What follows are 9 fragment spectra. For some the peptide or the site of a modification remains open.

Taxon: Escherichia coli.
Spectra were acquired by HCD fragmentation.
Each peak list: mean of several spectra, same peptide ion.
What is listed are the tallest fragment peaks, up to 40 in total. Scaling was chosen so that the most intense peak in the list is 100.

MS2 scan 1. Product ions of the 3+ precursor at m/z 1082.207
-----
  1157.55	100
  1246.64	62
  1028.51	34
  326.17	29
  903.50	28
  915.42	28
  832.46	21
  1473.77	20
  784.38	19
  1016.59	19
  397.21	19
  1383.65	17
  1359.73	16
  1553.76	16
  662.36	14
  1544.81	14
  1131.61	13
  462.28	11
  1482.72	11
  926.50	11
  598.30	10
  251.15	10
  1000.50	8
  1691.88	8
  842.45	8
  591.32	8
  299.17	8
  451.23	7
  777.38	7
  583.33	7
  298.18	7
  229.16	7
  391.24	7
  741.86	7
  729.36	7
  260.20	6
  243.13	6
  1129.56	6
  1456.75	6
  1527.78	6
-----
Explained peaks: 243.13 [int LE] | 251.15 [b2] | 260.20 [y2] | 299.17 [int ANL] | 326.17 [int PEV] | 391.24 [y3] | 397.21 [int PEVA] | 451.23 [b4] | 462.28 [y4] | 591.32 [y5] | 598.30 [b5] | 662.36 [y6] | 741.86 [b12++] | 777.38 [b13++] | 784.38 [b6] | 832.46 [y8] | 903.50 [y9] | 915.42 [b7] | 1000.50 [a8] | 1016.59 [y10] | 1028.51 [b8] | 1129.56 [a9] | 1131.61 [y11] | 1157.55 [b9] | 1246.64 [y12] | 1359.73 [y13] | 1383.65 [b11] | 1456.75 [y14-NH3] | 1473.77 [y14] | 1482.72 [b12] | 1527.78 [y15-NH3] | 1544.81 [y15] | 1553.76 [b13] | 1691.88 [y16]
Best hit: HLAEFWMLEPEVAFANLN[+0.9840]DIAGLAEAMLK
Probability correct: 98%
Other candidates: none close
Protein: Asparagine--tRNA ligase (asnS, P0A8M0); Protein's organism: Escherichia coli; Order not shown by the fragments: H1-L2, A3-E4, P10-E11, G22-L23, L28-K29

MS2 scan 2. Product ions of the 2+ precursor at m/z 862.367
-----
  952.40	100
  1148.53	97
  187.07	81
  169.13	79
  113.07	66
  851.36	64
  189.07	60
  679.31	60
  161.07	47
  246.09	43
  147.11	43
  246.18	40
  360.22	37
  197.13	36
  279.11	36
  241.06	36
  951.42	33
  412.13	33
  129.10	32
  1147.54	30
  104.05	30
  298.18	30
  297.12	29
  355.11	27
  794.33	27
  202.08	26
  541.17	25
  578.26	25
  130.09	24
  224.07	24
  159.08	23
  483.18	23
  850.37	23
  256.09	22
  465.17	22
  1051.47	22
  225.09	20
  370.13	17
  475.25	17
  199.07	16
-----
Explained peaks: 104.05 [immonium M] | 129.10 [y1-H2O] | 130.09 [y1-NH3] | 147.11 [y1] | 159.08 [int TG] | 161.07 [a2] | 169.13 [int PV-CO] | 187.07 [int GE] | 189.07 [b2] | 197.13 [int PV] | 202.08 [int SN] | 246.09 [b3] | 246.18 [y2] | 298.18 [int PVT] | 360.22 [y3] | 475.25 [y4] | 578.26 [y5] | 679.31 [y6] | 794.33 [y7] | 851.36 [y8] | 952.40 [y9] | 1051.47 [y10] | 1148.53 [y11]
Best hit: GMGESNPVTGN[+0.9840]TCDNVK
Probability correct: 99%
Other candidates: none close
Protein: Outer membrane protein A (ompA, P0A910); Protein's organism: Escherichia coli; Order not shown by the fragments: G1-M2, E4-N6

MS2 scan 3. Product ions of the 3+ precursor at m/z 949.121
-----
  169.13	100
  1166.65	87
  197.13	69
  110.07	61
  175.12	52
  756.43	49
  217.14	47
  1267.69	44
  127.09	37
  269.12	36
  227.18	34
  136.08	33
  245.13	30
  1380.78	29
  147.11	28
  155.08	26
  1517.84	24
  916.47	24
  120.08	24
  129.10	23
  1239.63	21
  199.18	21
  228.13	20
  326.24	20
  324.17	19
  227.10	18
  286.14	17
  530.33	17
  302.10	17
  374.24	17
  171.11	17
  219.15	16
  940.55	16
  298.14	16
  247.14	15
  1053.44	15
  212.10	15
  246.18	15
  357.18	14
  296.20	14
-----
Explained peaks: 110.07 [immonium H] | 127.09 [a2] | 155.08 [b2] | 175.12 [y1] | 199.18 [int LL-CO] | 212.10 [int PN] | 227.10 [int PE] | 227.18 [int LL] | 269.12 [b3] | 298.14 [int PEA] | 530.33 [y4] | 756.43 [y6] | 940.55 [y8] | 1166.65 [y10] | 1267.69 [y11] | 1380.78 [y12] | 1517.84 [y13]
Best hit: GPNMM[+15.9949]IDEDTHAHLTPEAIPELLER
Probability correct: 65%
Other candidates: GPNM[+15.9949]MIDEDTHAHLTPEAIPELLER - 25%
Protein: NADH-quinone oxidoreductase subunit E (nuoE, P0AFD1); Protein's organism: Escherichia coli

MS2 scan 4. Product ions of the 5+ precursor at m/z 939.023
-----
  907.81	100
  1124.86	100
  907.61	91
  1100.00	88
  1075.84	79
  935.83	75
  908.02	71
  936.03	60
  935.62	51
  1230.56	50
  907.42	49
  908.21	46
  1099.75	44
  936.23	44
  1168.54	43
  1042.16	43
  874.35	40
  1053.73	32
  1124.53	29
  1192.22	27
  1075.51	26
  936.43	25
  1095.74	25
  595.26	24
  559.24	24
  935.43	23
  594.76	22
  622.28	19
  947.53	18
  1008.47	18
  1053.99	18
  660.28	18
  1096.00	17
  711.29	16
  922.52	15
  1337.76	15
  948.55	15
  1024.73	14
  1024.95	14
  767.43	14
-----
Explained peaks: 935.43 [prec-H2O^5] | 935.62 [prec-NH3^5] | 935.83 [prec-NH3^5 M+1] | 936.03 [prec-NH3^5 M+2] | 936.23 [prec-NH3^5 M+3] | 947.53 [y8] | 948.55 [y8 M+1] | 1337.76 [y12]
Best hit: GHWDNYKDAM[+15.9949]FTTSSEN[+0.9840]REYC[+57.0215]IKPMN[+0.9840]C[+57.0215]PGHVQIFNQGLK
Probability correct: 15%
Other candidates: GHWDN[+0.9840]YKDAMFTTSSEN[+0.9840]REYC[+57.0215]IKPM[+15.9949]NC[+57.0215]PGHVQIFNQGLK - 15%; GHWDNYKDAMFTTSSEN[+0.9840]REYC[+57.0215]IKPM[+15.9949]N[+0.9840]C[+57.0215]PGHVQIFNQGLK - 15%; GHWDN[+0.9840]YKDAMFTTSSENREYC[+57.0215]IKPM[+15.9949]N[+0.9840]C[+57.0215]PGHVQIFNQGLK - 10%

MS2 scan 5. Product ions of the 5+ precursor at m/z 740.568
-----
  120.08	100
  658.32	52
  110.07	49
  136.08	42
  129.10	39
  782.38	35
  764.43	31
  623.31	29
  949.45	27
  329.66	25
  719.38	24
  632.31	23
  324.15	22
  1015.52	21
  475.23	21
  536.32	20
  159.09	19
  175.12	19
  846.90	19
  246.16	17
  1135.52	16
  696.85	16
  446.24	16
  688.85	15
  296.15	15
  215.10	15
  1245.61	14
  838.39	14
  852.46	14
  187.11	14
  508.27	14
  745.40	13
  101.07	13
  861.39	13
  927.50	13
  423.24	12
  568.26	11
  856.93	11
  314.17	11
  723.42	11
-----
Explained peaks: 101.07 [immonium Q] | 110.07 [immonium H] | 120.08 [immonium F] | 159.09 [immonium W] | 175.12 [y1] | 246.16 [y2] | 296.15 [a2] | 324.15 [b2] | 329.66 [y6++] | 446.24 [y4] | 475.23 [y9++] | 568.26 [y11++] | 632.31 [y12++] | 658.32 [y6] | 688.85 [y13++] | 745.40 [y14++] | 949.45 [y9] | 1135.52 [y11] | 1245.61 [y12-H2O]
Best hit: HWAANQGWDLN[+0.9840]KDGQIQFVLLKGEPGHPDAEAR
Probability correct: 50%
Other candidates: HWAAN[+0.9840]QGWDLNKDGQIQFVLLKGEPGHPDAEAR - 40%
Protein: D-galactose/methyl-galactoside binding periplasmic protein MglB (mglB, P0AEE5); Protein's organism: Escherichia coli

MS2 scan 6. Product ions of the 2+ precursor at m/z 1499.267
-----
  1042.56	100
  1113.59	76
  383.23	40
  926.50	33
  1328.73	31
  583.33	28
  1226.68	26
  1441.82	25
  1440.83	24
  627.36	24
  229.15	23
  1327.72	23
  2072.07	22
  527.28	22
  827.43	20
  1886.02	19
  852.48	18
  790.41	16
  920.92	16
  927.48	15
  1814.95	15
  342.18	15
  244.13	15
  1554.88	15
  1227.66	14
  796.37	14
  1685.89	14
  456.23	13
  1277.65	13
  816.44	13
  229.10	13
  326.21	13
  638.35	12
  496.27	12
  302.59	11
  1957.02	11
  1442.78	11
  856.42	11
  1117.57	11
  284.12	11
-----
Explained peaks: 229.10 [int PM] | 229.15 [y2-NH3] | 342.18 [int PML] | 383.23 [int TLAP] | 527.28 [b5] | 796.37 [b8-H2O] | 816.44 [y8] | 927.48 [b9] | 1042.56 [y10] | 1113.59 [y11] | 1226.68 [y12] | 1227.66 [y24-NH3++] | 1327.72 [y13] | 1328.73 [y13 M+1] | 1440.83 [y14] | 1441.82 [y14 M+1]
Best hit: GQPMLN[+0.9840]TAIDAAEMILTLAPETNGQVAVK
Probability correct: 85%
Other candidates: GQPMLNTAIDAAEMILTLAPETN[+0.9840]GQVAVK - 5%
Protein: Respiratory nitrate reductase 1 alpha chain (narG, P09152); Protein's organism: Escherichia coli; Order not shown by the fragments: G1-L5, N6-I9, D10-I15, P20-E21, T22-K29

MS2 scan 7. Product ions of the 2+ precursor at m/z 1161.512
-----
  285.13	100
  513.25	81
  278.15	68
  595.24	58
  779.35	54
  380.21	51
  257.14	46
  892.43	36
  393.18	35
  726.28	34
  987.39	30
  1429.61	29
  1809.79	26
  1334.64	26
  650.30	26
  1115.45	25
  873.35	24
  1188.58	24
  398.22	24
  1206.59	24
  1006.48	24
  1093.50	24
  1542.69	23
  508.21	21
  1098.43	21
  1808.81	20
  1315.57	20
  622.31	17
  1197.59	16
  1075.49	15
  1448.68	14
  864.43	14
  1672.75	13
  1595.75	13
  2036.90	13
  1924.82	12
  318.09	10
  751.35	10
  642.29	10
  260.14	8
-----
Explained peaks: 257.14 [a2] | 260.14 [y2-H2O] | 278.15 [y2] | 285.13 [b2] | 318.09 [int SDD] | 380.21 [b3-H2O] | 393.18 [y3] | 398.22 [b3] | 508.21 [y4] | 513.25 [b4] | 595.24 [y5] | 622.31 [a5] | 650.30 [b5] | 726.28 [y6] | 751.35 [a6] | 779.35 [b6] | 864.43 [a7] | 873.35 [y7] | 892.43 [b7] | 1006.48 [b8] | 1075.49 [b9-H2O] | 1093.50 [b9] | 1098.43 [y9-H2O] | 1188.58 [b10-H2O] | 1206.59 [b10] | 1334.64 [b11]
Best hit: HFIDHEINSIQN[+0.9840]FMSDDMK
Probability correct: 98%
Other candidates: none close
Protein: S-adenosylmethionine decarboxylase proenzyme (speD, P0A7F6); Protein's organism: Escherichia coli; Order not shown by the fragments: H1-F2, M18-K19

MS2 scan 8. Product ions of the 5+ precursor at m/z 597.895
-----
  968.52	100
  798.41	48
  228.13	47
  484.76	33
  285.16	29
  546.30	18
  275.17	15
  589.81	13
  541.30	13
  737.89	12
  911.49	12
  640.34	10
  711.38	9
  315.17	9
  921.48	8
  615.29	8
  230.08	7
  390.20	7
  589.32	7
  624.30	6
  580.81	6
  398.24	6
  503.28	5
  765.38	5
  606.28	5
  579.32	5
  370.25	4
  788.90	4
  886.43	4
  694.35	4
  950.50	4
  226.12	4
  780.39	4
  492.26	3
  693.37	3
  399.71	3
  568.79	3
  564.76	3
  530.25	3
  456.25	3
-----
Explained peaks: 492.26 [y13+++] | 530.25 [b10++] | 564.76 [b11-H2O++] | 568.79 [y10++] | 615.29 [b12-H2O++] | 737.89 [y13++] | 886.43 [y8]
Best hit: HAVIHNQSN[+0.9840]GSTYTPLQHIHNGQGAFR
Probability correct: 45%
Other candidates: HAVIHN[+0.9840]QSNGSTYTPLQHIHNGQGAFR - 15%

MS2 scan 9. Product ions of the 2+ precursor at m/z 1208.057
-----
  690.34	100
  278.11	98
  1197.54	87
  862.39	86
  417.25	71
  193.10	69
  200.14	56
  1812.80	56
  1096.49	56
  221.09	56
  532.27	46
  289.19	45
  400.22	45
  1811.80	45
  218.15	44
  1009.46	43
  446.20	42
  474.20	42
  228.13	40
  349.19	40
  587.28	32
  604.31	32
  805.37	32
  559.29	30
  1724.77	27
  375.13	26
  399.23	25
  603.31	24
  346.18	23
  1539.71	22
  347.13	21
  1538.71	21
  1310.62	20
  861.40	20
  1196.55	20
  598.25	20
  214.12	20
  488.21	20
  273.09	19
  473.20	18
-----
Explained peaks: 193.10 [a2] | 200.14 [y2-H2O] | 214.12 [int VN] | 218.15 [y2] | 221.09 [b2] | 228.13 [int NI] | 278.11 [b3] | 289.19 [y3] | 399.23 [y4-H2O] | 400.22 [y4-NH3] | 417.25 [y4] | 474.20 [b5-NH3] | 532.27 [y5] | 587.28 [b6-NH3] | 603.31 [y6] | 604.31 [b6] | 690.34 [y7] | 805.37 [y8] | 862.39 [y9] | 1009.46 [y10] | 1096.49 [y11] | 1197.54 [y12] | 1310.62 [y13] | 1538.71 [y15] | 1539.71 [y15 M+1] | 1724.77 [y17] | 1811.80 [y18] | 1812.80 [b18]
Best hit: GYGVNISGENNITSFGN[+0.9840]SADQAAK
Probability correct: 99%
Other candidates: none close
Order not shown by the fragments: G1-Y2, V4-I6, G8-E9, A23-K24